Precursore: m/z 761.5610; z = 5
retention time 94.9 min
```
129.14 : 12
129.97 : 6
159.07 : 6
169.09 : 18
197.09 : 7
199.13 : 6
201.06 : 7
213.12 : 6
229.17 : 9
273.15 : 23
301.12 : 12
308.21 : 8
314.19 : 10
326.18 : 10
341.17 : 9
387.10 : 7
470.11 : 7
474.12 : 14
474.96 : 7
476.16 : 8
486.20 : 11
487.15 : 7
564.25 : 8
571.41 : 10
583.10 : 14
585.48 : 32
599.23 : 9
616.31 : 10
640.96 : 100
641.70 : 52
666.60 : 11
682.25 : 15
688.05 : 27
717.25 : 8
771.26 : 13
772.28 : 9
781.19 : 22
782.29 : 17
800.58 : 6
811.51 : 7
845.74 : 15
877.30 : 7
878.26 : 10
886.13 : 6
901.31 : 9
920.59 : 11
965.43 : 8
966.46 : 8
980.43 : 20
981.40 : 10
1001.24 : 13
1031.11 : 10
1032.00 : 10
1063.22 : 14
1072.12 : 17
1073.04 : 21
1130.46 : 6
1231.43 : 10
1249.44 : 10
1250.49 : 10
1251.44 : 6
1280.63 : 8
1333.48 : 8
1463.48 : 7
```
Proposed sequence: NWGSIKEAFSEIEAVPVEEQVETTETEATEEHGK (fairly high)
PTMs: none | Calculated mass: 3802.7697 Da | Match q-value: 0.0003 | Measured neutral mass: 3802.769 Da
Annotation: y3 at 341.17; y4 at 470.11; y5 at 599.23; y7 at 771.26; y9 at 1001.24; y10 at 1130.46; y11 at 1231.43; y19 2+ at 1072.12; b2 at 301.12; b8 at 886.13; b11 at 1249.44; y1-H2O at 129.14; y24-H2O 2+ at 1333.48; b17-H2O 2+ at 920.59; a2 at 273.15; y11 2+ or b11-H2O 2+ at 616.31; y6-H2O or b12 2+ at 682.25; immonium W at 159.07

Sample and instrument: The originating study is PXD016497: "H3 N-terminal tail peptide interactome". Biological source: Xenopus laevis. Conditions of this sample: material: egg extract; extract: biotinylated H3.3 N-terminal tail peptide pull-down, streptavidin beads. Digestion enzyme: trypsin. Precursors were fragmented using HCD; instrument: Orbitrap Fusion. Fragment masses are of low resolution, good to about 0.5 m/z.